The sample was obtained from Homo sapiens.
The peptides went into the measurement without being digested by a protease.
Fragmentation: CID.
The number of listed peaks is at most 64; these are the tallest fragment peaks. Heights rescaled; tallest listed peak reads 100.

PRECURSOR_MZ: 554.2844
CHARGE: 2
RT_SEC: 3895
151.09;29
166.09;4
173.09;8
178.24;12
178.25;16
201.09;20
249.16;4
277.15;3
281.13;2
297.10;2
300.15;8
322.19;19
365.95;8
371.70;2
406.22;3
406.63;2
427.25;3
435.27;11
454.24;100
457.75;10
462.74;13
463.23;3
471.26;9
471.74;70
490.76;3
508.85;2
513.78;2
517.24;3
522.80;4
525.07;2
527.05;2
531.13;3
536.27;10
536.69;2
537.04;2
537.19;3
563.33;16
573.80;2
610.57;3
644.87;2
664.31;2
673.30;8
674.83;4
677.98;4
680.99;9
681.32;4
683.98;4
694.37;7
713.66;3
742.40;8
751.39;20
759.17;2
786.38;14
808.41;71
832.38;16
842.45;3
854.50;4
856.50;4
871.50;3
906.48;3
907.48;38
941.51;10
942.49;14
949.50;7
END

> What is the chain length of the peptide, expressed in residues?
10 residues.

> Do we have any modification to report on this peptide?
No, nothing to report.

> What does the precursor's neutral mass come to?
The neutral mass is 1106.554 Da, from (m/z − 1.00728) × 2.

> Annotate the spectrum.
166.09 → y1
322.19 → y2
435.27 → y3
563.33 → y4
694.37 → y5
751.39 → y6
808.41 → y7
907.48 → y8
454.24 → y8^2
201.09 → b2
300.15 → b3
673.30 → b7
786.38 → b8
942.49 → b9
471.74 → b9^2
462.74 → b9-H2O^2
463.23 → b9-NH3^2
173.09 → a2

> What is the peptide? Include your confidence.
AEVGGMQLRF, 0.99

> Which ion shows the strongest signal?
The identity of the m/z 454.24 peak is y8^2: the last 8 residues (VGGMQLRF), charge 2+.

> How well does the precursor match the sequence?
Referenced to the computed m/z of 554.2844, the error is 0.0 ppm.